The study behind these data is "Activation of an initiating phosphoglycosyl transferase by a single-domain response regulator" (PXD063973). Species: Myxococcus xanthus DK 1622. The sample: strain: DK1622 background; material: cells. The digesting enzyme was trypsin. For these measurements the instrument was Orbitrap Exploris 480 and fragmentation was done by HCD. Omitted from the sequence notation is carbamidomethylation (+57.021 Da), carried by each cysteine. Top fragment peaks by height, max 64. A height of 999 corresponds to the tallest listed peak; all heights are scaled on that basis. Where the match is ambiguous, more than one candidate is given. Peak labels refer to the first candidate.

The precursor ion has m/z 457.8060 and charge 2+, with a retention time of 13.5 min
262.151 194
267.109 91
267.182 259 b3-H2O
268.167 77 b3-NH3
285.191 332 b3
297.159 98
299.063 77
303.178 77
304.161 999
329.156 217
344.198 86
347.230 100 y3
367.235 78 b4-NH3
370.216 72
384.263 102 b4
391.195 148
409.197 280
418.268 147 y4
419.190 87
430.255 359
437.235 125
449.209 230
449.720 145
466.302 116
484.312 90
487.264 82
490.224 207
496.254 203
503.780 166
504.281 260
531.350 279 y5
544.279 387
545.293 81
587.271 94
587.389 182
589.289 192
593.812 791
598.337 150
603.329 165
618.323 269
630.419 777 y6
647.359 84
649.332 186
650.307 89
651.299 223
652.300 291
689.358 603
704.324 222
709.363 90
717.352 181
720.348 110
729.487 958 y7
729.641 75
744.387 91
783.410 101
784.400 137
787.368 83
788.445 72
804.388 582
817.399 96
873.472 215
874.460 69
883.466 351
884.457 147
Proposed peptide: GKVVLATVK
P(correct): 99%
Mods: none
Calculated mass: 913.5961 Da
Error: +1.5 ppm
Protein match: Methionine synthase (metH, Q1DAW7)
Order not shown by the fragments: G1-K2, T7-K9
Probable second peptide in the scan: GQVNRIDVADER (3+, m/z 457.90): y2 304.161; y3 419.190; y4 490.224; y6 704.324; b7 783.410